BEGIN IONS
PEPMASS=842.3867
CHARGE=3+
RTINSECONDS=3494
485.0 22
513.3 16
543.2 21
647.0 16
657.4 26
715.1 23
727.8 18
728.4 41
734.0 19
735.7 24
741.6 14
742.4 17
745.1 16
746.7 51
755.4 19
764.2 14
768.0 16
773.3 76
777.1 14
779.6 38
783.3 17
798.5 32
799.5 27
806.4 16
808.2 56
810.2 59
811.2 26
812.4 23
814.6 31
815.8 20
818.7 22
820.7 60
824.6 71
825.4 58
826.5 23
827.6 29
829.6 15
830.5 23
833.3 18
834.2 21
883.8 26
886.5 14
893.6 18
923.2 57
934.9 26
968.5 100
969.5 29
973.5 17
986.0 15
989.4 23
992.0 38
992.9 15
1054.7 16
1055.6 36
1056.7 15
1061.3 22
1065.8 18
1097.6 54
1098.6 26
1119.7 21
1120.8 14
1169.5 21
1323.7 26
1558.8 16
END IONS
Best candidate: VGIPGEDAGDDAPEFSPDVNPEAAR (0.90)
Modifications: none; Calculated mass: 2524.1354 Da; Precursor mass error: +1.1 ppm; Share of listed intensity explained: 29%; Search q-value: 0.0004; Protein match: DUF7322 domain-containing protein (JK351_14045, A0A8T5D0M8); Protein's organism: Haloferax volcanii; Observed mass: 2524.138 Da; Residues whose order the peaks leave open: V1-D10, D11-A12, P13-E14, P17-V19, P21-R25
Peak annotations: 485.0 (y9^2), 657.4 (y6), 715.1 (y13^2), 741.6 (y14-H2O^2), 779.6 (b16^2), 808.2 (y15^2), 934.9 (b19^2), 968.5 (y9), 969.5 (y9 M+1), 992.0 (b20^2), 1055.6 (y10), 1056.7 (y10 M+1), 1097.6 (b12), 1098.6 (b12 M+1), 1323.7 (b14)

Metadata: The sample is from Haloferax volcanii. The study characterises the small RNA s479 of the halophilic archaeon Haloferax volcanii by comparing a s479 deletion strain with the wild type. Triplicate cultures of each strain were split into cytosolic and membrane fractions, and each fraction was analysed by label-free GeLC-MS/MS to find proteins under s479 control. Cells lysed by sonication; cytosolic and membrane fractions separated by ultracentrifugation; 20 µg protein by 1D SDS-PAGE, 10 gel slices, in-gel trypsin digestion; C18 nano-LC (EASY-nLC II), 86 min gradient, LTQ Orbitrap Velos Pro, label-free. Proteolysis was carried out with trypsin. Instrument: LTQ Orbitrap Velos, CID. MS2 resolution: low (0.5 m/z tolerance).